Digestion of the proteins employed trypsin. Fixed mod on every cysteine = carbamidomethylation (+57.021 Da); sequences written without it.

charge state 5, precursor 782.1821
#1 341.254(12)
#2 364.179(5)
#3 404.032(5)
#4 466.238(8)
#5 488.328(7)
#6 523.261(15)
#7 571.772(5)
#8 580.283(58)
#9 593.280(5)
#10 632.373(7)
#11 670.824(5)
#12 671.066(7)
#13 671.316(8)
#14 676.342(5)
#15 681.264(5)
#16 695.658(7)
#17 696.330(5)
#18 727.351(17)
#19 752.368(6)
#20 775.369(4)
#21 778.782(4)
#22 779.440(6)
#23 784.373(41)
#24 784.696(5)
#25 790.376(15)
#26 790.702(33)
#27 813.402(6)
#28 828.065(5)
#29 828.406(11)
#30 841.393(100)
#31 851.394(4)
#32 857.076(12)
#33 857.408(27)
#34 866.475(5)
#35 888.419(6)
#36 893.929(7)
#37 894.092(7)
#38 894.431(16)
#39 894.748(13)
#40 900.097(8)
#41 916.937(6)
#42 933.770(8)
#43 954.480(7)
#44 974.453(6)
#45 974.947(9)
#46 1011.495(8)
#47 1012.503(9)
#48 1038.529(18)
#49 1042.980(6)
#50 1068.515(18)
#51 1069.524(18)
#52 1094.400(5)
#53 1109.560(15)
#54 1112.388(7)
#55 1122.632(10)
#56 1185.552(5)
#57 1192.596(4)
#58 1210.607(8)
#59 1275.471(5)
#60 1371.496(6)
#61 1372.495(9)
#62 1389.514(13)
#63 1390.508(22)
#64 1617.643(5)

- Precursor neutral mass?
  With 1.00728 as the proton mass, (m/z − 1.00728) × 5 = 3905.874 Da.

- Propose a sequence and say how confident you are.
  1) KLVFGSFSGDATQSLNGLHN(deam)GNLKYDSNQHEQLMR	95%

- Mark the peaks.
  y22+++ M+1 (857.408), b10+ (1038.529), y20+++ (790.376), b11+ (1109.560), y22+++ (857.076), b3+ (341.254), y21+++ M+1 (828.406), y16++ M+1 (974.947), b12+ (1210.607), y17+++ (695.658), b4+ (488.328), b6+ (632.373), y14++ (888.419), y6+ (813.402), y15++ (916.937), y16++ (974.453), y17++ (1042.980), b7+ (779.440), y21+++ (828.065), y5+ (676.342), y9++ (571.772), b8+ (866.475), precursor-NH3^5 (778.782), b12-H2O+ (1192.596)

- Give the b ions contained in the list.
  b3, b4, b6, b7, b8, b10, b11 and b12.

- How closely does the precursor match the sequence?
  Compared with the calculated m/z (782.1824), the error amounts to -0.4 ppm.